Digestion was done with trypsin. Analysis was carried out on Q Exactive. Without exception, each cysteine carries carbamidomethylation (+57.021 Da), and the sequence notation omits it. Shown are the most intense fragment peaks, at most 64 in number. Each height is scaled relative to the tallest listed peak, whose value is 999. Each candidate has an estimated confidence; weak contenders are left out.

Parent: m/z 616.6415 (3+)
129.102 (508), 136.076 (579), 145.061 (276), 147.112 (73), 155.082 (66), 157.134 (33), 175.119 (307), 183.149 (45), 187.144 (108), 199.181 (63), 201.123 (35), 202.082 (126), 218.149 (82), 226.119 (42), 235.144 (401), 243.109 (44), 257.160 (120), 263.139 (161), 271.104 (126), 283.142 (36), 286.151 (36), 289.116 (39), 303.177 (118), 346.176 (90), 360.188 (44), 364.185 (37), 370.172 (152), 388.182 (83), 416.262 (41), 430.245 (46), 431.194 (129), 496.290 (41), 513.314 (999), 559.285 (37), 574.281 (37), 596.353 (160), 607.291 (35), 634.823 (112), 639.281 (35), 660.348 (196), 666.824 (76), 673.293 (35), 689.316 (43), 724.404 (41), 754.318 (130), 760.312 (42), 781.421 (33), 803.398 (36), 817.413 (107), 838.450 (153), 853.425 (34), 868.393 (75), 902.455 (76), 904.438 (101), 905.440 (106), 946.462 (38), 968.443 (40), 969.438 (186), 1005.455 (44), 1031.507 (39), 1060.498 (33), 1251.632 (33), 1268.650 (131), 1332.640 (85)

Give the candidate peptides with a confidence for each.
SGGSVKPGFEGGQM(+15.99)PIQR - 99%

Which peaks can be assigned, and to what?
ion	m/z
b2	145.06
int(PG)	155.08
y1	175.12
b3	202.08
int(GGQ)	243.11
y4++	257.16
b4-H2O	271.10
y2-NH3	286.15
b4	289.12
y2	303.18
a5	360.19
b5-H2O	370.17
b5	388.18
y3	416.26
int(KPGF)	430.25
int(PGFE)	431.19
y4-NH3	496.29
y4	513.31
y5-CH4SO	596.35
y12-CH4SO++	634.82
y5	660.35
y12++	666.82
b9	817.41
y8-CH4SO	838.45
y8	902.46
b10	946.46
y9	1031.51
b12	1060.50
y12	1332.64

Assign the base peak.
The ion observed at m/z 513.314 is y4. It represents the last 4 residues (PIQR), charge 1+.

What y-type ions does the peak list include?
y1, y2, y3, y4, y5, y8, y9 and y12.

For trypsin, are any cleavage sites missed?
Count: 0.

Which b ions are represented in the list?
b2, b3, b4, b5, b9, b10 and b12.